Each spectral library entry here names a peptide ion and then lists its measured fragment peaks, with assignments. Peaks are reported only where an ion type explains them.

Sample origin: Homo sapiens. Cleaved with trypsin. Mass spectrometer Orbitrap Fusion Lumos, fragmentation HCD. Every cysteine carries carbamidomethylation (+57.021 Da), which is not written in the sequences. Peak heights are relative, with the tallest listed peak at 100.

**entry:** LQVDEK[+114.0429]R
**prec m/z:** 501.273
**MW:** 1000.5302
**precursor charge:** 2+
101.071 = 3 immonium Q,
175.118 = 13 y1+,
225.124 = 10 b2-NH3+,
242.149 = 38 b2+,
417.258 = 12 y2+,
435.728 = 11 y6-H2O++,
436.224 = 7 y6-NH3++,
546.302 = 16 y3+,
661.327 = 34 y4+,
760.395 = 100 y5+,
871.423 = 10 y6-NH3+,
888.460 = 10 y6+
Certainty: very strong, 99%

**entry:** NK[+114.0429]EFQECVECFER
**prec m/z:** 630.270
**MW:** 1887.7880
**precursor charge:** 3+
175.119 = 14 y1+,
357.187 = 19 b2+,
451.230 = 14 y3+,
611.264 = 36 y4+,
722.300 = 19 y5-H2O+,
740.305 = 100 y5+,
761.352 = 15 b5+,
839.372 = 44 y6+,
890.405 = 14 b6+,
999.408 = 32 y7+,
1128.441 = 18 y8+
Certainty: very strong, 99%